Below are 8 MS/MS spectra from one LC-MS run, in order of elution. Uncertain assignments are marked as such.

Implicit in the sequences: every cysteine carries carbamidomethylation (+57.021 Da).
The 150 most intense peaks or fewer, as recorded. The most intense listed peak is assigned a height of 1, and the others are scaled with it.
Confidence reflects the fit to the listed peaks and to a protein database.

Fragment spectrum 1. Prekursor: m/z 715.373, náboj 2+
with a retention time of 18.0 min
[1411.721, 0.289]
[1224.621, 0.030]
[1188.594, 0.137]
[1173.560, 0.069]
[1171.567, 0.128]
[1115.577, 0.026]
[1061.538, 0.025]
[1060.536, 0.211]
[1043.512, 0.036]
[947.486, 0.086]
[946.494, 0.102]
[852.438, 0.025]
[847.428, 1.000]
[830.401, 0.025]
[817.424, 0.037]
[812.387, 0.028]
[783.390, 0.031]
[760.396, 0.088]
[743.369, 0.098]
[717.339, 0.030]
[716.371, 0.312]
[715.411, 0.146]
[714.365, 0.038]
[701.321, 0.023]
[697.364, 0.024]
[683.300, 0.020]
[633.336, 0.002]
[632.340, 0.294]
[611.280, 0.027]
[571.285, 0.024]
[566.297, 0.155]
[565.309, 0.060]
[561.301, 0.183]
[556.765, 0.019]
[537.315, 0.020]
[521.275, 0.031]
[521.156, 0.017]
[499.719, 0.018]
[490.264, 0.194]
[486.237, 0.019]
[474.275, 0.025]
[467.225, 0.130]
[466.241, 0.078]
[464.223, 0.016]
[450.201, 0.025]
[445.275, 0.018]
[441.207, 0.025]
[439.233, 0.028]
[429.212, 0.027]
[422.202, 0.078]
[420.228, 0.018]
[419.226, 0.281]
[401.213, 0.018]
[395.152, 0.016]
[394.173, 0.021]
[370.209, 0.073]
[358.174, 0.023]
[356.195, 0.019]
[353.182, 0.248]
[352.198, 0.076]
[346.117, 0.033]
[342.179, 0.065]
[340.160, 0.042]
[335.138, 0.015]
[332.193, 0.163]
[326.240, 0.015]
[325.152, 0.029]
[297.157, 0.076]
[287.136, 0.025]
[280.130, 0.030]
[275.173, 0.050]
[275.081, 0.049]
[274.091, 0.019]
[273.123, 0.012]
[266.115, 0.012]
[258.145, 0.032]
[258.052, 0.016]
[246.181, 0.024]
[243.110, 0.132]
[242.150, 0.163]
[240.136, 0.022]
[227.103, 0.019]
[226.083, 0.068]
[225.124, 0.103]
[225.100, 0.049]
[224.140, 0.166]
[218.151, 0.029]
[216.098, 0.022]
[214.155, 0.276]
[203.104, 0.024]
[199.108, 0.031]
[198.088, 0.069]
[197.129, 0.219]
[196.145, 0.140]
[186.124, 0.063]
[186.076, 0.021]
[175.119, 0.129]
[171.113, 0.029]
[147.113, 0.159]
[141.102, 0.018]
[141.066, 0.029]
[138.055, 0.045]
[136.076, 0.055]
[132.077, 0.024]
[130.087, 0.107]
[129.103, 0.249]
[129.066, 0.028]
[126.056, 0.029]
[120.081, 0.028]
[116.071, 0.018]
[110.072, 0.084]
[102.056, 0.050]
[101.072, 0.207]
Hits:
* QLQNVSQAAASGGAK (confidence 99%)
Molecular formula: C58H100N20O22 | Calculated monoisotopic mass: 1428.7321 Da | Backbone bonds with an ion: 13 of 14 | Taxon: Ovis aries
Fragment ions: a1 101.072, GA internal 129.066, y1-18 129.103, y1-17 130.087, y1 147.113, SQ-18 internal 198.088, a2 214.155, SQ internal 216.098, y2 218.151, b2-18 224.140, b2-17 225.124, b2 242.150, QN internal 243.110, y3-17 258.145, y3 275.173, SQA internal 287.136, y4 332.193, QNV internal 342.179, b3-18 352.198, b3-17 353.182, LQN internal 356.195, SQAA internal 358.174, b3 370.209, y5-18 401.213, y5 419.226, y5 13C 420.228, QNVS internal 429.212, b4-18 466.241, b4-17 467.225, y6 490.264, y7 561.301, b5-18 565.309, b5-17 566.297, y8 632.340, y9-17 743.369, y9 760.396, y10-17 830.401, y10 847.428, y11 946.494, y12-17 1043.512, y12 1060.536, y12 13C 1061.538, y13-17 1171.567, y13 1188.594

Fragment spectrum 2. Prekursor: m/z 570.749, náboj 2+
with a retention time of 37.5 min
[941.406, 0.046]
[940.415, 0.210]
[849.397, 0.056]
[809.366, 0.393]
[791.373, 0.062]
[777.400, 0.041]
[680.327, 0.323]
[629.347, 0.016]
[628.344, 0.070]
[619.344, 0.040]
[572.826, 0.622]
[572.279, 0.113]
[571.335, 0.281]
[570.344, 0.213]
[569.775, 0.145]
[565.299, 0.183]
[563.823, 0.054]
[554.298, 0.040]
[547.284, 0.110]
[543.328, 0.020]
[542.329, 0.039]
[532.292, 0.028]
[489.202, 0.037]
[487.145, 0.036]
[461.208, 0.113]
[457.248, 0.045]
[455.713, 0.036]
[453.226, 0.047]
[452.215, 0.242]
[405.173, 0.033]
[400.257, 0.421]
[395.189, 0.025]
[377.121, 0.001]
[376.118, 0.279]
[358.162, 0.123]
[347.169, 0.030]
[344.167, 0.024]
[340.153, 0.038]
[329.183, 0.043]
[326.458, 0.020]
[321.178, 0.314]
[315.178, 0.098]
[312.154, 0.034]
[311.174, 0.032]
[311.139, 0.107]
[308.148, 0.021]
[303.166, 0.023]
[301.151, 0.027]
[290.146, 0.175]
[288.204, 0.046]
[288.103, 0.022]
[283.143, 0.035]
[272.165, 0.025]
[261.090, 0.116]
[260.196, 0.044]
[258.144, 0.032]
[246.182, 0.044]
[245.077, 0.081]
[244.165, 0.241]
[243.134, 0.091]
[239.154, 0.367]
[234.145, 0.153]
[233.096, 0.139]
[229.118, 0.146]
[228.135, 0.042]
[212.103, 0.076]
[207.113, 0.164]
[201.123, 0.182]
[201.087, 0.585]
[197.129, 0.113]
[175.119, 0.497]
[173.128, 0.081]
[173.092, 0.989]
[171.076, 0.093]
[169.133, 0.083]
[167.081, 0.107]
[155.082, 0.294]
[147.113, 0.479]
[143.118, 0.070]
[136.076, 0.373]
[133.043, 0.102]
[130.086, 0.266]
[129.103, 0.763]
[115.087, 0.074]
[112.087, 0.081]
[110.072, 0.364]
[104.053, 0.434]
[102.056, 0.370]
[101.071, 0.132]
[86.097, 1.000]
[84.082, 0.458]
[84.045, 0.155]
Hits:
* AEMEDLMSSK (confidence 99%)
Molecular formula: C45H77N11O19S2 | Calculated monoisotopic mass: 1139.4839 Da | Backbone bonds with an ion: 8 of 9
Fragment ions: imm E-18 84.045, imm K-17 84.082, imm L/I 86.097, imm E 102.056, imm M 104.053, y1-18 129.103, y1-17 130.086, y1 147.113, a2 173.092, b2 201.087, y2 234.145, y3-18 303.166, y3 321.178, EDL-18 internal 340.153, EDL internal 358.162, MED internal 376.118, MED internal 13C 377.121, y4 452.215, MEDL internal 489.202, y5-18 547.284, y5 565.299, y6 680.327, y7 809.366, y8 940.415

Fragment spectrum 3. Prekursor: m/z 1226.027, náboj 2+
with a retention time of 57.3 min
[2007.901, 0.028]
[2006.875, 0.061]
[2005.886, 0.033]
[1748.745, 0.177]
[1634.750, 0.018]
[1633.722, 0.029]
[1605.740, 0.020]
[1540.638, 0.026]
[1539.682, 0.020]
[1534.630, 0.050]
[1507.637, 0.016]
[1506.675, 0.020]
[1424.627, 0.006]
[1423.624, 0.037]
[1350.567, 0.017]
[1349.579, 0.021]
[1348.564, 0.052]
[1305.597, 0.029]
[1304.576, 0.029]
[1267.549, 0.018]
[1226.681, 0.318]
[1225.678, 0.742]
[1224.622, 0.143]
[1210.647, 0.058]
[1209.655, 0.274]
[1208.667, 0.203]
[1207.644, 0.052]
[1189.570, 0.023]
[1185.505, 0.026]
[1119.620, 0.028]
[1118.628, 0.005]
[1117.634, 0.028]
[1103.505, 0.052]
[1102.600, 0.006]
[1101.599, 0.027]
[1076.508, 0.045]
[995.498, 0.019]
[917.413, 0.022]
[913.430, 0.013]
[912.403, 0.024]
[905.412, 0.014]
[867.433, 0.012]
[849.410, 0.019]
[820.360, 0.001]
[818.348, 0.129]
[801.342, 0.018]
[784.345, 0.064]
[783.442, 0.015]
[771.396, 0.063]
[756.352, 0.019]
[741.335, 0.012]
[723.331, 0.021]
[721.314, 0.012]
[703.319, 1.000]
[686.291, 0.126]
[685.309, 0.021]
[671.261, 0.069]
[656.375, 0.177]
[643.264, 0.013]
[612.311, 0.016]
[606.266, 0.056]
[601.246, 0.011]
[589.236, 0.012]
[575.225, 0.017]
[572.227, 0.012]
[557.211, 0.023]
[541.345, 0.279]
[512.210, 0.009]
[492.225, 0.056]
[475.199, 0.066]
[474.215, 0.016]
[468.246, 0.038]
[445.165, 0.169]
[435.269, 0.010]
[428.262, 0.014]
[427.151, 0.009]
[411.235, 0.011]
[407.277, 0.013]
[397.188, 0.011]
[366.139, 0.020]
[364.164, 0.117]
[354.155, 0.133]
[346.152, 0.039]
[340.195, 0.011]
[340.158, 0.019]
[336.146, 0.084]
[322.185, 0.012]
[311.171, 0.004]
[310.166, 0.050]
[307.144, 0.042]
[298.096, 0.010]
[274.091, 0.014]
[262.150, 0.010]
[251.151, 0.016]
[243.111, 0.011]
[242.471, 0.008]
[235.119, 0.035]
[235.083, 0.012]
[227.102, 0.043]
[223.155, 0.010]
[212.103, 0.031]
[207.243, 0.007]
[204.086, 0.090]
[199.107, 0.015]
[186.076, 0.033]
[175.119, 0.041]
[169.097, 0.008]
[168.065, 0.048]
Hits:
* FCHPELQSGEYWVDPNQGCK (confidence 99%)
Molecular formula: C107H151N29O34S2 | Calculated monoisotopic mass: 2450.0420 Da | Backbone bonds with an ion: 13 of 19
Fragment ions: PE-28 internal 199.107, PN internal 212.103, PE internal 227.102, HP internal 235.119, NQ internal 243.111, CH internal 298.096, y2 307.144, y3-18 346.152, y3 364.164, b3-18 427.151, b3 445.165, PELQ internal 468.246, y4-18 474.215, y4-17 475.199, y4 492.225, PNQGC internal 557.211, y5-17 589.236, y5 606.266, a5 643.264, b5 671.261, y6-17 686.291, y6 703.319, a6 756.352, b6 784.345, y7 818.348, b7 912.403, y8 917.413, y9 1103.505, b10 1185.505, b11 1348.564, b11 13C 1349.579, b12 1534.630, b13 1633.722, b14 1748.745, y17 2006.875

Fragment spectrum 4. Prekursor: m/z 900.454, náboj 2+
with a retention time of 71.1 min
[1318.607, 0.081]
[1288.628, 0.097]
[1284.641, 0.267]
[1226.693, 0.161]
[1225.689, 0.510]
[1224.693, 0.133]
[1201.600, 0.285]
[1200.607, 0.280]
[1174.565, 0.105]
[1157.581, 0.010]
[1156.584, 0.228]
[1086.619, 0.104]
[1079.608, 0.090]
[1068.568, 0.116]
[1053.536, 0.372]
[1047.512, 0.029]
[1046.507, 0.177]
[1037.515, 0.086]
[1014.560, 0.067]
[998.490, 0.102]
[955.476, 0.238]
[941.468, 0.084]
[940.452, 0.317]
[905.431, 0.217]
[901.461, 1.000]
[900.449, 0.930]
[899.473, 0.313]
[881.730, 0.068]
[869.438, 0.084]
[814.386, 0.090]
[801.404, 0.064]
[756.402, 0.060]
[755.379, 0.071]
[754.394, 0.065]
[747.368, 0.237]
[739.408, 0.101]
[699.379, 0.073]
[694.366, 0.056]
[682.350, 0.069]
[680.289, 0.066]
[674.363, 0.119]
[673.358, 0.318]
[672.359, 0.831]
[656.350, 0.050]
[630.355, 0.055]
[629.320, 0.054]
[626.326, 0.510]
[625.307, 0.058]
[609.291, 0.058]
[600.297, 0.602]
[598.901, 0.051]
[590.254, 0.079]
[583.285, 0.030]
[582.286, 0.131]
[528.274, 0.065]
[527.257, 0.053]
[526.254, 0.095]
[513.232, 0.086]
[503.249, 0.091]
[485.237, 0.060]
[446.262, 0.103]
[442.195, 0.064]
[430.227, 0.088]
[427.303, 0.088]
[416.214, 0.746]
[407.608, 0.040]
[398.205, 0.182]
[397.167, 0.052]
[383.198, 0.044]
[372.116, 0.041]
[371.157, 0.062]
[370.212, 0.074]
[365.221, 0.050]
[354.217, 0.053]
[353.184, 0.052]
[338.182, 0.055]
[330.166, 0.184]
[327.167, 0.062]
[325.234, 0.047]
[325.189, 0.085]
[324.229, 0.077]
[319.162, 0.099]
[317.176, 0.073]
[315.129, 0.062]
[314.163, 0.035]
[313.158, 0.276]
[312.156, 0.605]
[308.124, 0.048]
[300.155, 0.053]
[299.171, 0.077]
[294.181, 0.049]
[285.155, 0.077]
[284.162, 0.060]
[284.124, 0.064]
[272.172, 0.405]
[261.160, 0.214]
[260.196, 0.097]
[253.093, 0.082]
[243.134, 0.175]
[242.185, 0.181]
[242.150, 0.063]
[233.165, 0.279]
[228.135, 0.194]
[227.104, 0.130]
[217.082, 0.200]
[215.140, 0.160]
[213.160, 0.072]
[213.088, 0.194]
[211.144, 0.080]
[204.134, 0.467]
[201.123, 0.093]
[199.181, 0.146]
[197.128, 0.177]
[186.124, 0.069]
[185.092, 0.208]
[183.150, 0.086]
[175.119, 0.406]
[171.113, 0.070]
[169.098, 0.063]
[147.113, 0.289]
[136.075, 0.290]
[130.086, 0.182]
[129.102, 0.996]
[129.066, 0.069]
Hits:
* FLLDHQGELFPSPDGK (confidence 99%)
Molecular formula: C83H122N20O25 | Calculated monoisotopic mass: 1798.8890 Da | Backbone bonds with an ion: 11 of 15
Fragment ions: y1-18 129.102, y1-17 130.086, y1 147.113, y2-18 186.124, y2 204.134, a2 233.165, b2 261.160, GEL internal 300.155, QGE internal 315.129, y3 319.162, y4-18 398.205, y4 416.214, y5-18 485.237, y5 503.249, y6-18 582.286, y6-18 13C 583.285, y6 600.297, b5 626.326, y7 747.368, b6 754.394, precursor^2 900.449, b8 940.452, y10 1046.507, y10 13C 1047.512, b9 1053.536, y11 1174.565, b10 1200.607, b10 13C 1201.600

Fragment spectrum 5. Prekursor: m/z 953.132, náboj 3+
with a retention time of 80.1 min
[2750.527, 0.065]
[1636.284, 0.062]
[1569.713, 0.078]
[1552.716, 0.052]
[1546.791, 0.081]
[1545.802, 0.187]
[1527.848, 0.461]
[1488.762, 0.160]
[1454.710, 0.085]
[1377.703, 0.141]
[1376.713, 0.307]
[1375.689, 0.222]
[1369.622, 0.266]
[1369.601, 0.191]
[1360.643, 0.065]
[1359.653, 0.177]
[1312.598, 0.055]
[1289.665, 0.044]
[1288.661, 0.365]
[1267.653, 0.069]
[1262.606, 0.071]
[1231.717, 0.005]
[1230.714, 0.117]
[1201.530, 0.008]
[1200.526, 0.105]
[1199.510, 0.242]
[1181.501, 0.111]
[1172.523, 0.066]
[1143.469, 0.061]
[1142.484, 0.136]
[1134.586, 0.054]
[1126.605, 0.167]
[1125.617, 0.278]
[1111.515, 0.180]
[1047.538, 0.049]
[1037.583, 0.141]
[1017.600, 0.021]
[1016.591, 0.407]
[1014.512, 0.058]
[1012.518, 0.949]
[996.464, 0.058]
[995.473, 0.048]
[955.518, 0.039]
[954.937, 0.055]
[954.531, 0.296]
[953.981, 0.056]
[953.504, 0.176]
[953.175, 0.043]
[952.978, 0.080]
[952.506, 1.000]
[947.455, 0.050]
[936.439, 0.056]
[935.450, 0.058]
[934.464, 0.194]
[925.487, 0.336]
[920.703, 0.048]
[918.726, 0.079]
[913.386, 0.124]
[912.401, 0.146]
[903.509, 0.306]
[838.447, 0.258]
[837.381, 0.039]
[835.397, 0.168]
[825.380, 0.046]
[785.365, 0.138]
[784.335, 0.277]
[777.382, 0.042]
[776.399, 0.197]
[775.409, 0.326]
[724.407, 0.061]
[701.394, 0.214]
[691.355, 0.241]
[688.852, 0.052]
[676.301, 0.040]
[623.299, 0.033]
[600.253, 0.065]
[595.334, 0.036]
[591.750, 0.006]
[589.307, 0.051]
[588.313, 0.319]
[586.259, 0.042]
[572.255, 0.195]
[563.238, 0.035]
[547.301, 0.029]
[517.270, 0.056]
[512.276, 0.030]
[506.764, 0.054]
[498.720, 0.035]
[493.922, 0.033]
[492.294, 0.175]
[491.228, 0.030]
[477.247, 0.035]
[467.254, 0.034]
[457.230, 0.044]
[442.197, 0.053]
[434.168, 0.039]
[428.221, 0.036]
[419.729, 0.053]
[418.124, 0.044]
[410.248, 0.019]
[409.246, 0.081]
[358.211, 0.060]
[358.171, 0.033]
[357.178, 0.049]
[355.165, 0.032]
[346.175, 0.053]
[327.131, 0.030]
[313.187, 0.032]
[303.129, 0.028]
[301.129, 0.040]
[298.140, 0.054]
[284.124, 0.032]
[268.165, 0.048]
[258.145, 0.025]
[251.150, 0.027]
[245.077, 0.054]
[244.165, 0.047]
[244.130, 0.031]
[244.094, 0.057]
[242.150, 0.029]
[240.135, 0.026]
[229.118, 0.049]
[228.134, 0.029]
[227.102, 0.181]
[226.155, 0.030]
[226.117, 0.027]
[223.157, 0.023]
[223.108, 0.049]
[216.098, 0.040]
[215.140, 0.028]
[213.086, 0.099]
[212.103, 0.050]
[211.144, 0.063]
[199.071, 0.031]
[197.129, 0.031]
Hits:
* NWRDPDQTEGLGLSYLSSHIANVER (confidence 99%)
Molecular formula: C123H189N37O42 | Calculated monoisotopic mass: 2856.3791 Da | Backbone bonds with an ion: 18 of 24
Fragment ions: DP internal 213.086, DQ-28 internal 216.098, HI-28 internal 223.157, GLG internal 228.134, b3^2 229.118, GLS-18 internal 240.135, DQ internal 244.094, HI internal 251.150, GLS internal 258.145, b2 301.129, EGLG internal 357.178, y7^2 419.729, b3 457.230, b8-17^2 498.720, y9^2 506.764, y4 517.270, b9-17^2 563.238, b4 572.255, y5 588.313, b10-17^2 591.750, b10^2 600.253, b12-18^2 676.301, y6 701.394, b6 784.335, b14^2 785.365, y7 838.447, b7 912.401, y8 925.487, precursor-17^3 947.455, y9-17 995.473, y9 1012.518, y10 1125.617, b9 1142.484, b10-18 1181.501, b10 1199.510, y11 1288.661, y11 13C 1289.665, b11 1312.598, b12 1369.622, y12 1375.689, y13 1488.762, y14 1545.802, b14-17 1552.716, b14 1569.713

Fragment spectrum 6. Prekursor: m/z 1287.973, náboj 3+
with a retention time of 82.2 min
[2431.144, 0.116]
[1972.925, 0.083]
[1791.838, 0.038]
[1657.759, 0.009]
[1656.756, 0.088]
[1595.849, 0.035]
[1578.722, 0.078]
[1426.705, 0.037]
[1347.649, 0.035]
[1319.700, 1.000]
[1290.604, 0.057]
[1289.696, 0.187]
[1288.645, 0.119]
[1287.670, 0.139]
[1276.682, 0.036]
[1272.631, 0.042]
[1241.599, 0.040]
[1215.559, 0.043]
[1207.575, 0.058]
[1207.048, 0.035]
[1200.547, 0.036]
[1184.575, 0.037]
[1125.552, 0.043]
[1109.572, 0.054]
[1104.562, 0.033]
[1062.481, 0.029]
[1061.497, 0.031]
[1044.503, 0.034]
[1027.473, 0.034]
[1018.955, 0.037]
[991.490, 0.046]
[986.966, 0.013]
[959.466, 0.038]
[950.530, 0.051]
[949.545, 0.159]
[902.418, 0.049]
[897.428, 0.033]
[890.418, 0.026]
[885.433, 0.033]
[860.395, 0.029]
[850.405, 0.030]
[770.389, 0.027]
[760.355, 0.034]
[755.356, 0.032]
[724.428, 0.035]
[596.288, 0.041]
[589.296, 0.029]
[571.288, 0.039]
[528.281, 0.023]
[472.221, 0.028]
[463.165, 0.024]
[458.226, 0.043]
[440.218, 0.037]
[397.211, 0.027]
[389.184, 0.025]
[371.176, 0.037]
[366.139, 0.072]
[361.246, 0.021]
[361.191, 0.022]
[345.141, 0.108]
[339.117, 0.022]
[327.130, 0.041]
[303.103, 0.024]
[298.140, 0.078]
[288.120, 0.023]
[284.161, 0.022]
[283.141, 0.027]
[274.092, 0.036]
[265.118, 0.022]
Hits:
* SEAGLPAEVHIQDHGDGTHTITYIPLCPGAYTVTIK (confidence 90%)
Molecular formula: C171H265N45O55S | Calculated monoisotopic mass: 3860.9043 Da | Backbone bonds with an ion: 15 of 35
Fragment ions: TY internal 265.118, b3 288.120, PAE internal 298.140, b4-18 327.130, b4 345.141, y3 361.246, PLC internal 371.176, PGAY internal 389.184, PAEV internal 397.211, b5-18 440.218, b5 458.226, PGAYTV internal 589.296, PLCPGA internal 596.288, y6 724.428, b8 755.356, y9 949.545, b10 991.490, b11 1104.562, y10 1109.572, b23-17^2 1207.048, b23^2 1215.559, y12 1319.700, b13 1347.649, y14 1595.849, b16 1656.756, b16 13C 1657.759

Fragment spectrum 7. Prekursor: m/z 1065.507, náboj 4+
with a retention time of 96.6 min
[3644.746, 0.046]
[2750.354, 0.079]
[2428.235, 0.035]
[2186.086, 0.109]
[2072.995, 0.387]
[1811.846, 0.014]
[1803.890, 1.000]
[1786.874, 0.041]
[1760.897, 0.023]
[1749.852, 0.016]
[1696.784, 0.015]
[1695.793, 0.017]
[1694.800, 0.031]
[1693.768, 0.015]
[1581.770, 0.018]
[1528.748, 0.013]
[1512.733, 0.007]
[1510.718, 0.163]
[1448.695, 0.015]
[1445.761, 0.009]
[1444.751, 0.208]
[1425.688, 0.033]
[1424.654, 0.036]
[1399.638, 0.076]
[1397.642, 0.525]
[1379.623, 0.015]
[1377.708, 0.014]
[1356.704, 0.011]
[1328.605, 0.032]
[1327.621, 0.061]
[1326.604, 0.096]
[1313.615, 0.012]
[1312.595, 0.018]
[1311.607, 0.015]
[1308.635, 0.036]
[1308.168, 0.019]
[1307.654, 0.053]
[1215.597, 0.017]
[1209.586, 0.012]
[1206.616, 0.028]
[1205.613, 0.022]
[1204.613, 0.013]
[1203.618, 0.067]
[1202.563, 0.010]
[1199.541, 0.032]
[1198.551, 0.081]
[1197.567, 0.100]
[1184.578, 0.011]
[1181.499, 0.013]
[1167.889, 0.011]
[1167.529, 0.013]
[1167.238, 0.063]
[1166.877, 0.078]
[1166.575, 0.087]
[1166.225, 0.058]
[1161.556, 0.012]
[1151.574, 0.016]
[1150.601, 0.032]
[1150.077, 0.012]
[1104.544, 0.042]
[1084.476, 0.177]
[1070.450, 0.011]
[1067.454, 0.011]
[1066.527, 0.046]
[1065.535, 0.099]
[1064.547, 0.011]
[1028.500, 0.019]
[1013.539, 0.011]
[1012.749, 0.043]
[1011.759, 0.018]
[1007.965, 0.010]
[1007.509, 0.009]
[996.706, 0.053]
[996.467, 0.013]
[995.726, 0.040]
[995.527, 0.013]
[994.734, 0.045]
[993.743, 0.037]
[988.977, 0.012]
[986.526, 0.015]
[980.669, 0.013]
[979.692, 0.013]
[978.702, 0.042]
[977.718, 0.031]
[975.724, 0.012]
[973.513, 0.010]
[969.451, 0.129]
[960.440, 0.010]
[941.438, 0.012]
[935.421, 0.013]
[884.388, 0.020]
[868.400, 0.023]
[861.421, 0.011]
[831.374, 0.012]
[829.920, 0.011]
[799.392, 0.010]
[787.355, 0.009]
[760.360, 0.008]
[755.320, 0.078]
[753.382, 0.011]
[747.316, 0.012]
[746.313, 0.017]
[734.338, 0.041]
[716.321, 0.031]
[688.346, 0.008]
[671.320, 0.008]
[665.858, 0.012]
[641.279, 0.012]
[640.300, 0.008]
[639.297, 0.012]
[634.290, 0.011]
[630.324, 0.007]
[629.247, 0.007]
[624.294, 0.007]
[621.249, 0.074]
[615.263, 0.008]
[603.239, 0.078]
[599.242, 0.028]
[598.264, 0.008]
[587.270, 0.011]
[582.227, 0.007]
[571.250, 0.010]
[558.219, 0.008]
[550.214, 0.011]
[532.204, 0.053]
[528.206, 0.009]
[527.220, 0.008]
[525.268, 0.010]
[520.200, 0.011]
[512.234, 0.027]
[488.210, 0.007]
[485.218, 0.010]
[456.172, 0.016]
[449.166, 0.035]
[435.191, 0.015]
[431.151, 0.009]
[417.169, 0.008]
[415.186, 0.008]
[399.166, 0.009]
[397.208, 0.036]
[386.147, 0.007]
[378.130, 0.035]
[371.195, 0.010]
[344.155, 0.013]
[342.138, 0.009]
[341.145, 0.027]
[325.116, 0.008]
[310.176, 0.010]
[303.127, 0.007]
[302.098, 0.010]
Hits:
* SNTGGQAFPQCVFDHWQILPGDPFDNTSRPSQVVAETR (confidence 90%)
Molecular formula: C186H276N54O60S | Calculated monoisotopic mass: 4257.9927 Da | Backbone bonds with an ion: 12 of 37 | Taxon: Ovis aries
Fragment ions: b3 303.127, b4-18 342.138, TGGQ internal 344.155, PQC internal 386.147, b5-18 399.166, b5 417.169, PQCV internal 485.218, b6-18 527.220, b6-17 528.206, b7-18 598.264, b7-17 599.242, y12^2 665.858, b8-17 746.313, PQCVFD internal 747.316, y9 986.526, y19-17^2 1028.500, y21^2 1150.077, y30^3 1166.225, y22-17^2 1205.613, b36^3 1328.605, b25-17^2 1399.638, y13 1444.751, y13 13C 1445.761, y16-17 1786.874, y16 1803.890, y19 2072.995, y20 2186.086, y24 2750.354
Probable co-eluting peptide: TAFDDAIAELDTLNEDSYK [z=2] - y2 310.176, y3 397.208, y4 512.234, b5 550.214, b6 621.249, y5 641.279, b7 734.338, y6 755.320, y7 868.400, y8 969.451, y9 1084.476, y10 1197.567, y11 1326.604, y12 1397.642, y13 1510.718, y14 1581.770, y15 1696.784

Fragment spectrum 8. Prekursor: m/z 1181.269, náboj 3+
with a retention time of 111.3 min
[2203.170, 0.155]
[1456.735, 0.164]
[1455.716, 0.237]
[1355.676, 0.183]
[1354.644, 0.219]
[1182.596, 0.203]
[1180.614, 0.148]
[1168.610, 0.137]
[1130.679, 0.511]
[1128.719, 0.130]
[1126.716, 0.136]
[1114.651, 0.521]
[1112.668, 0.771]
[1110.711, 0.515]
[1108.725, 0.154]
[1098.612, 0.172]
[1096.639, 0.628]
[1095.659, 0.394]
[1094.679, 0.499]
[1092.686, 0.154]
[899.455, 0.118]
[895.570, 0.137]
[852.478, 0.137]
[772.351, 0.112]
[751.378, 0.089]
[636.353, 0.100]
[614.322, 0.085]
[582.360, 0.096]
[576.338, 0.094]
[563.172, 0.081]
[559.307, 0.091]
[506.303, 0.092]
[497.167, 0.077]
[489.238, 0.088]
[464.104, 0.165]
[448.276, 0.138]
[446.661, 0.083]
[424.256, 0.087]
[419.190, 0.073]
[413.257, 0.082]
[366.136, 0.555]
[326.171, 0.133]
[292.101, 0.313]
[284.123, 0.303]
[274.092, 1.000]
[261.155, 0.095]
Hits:
* LLLQQVSLPEVPGEYSM(ox)SVTGEGCVYLQTSLK (confidence 55%)
Fragment ions: y4 448.276, y5-17 559.307, y5 576.338, y7 852.478, b8 895.570, y10 1168.610, y12 1354.644, y13 1455.716

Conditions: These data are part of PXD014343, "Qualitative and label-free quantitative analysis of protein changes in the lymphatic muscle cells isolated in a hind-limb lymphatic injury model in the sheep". Biological source: Ovis aries. Experimental condition: material: primary lymphatic muscle cells (cultured); medium: DMEM high glucose with 10% fetal bovine serum; pooling: cells pooled from three sheep by leg of origin. The peptides come from proteins digested with trypsin. The instrument in this experiment was Q Exactive.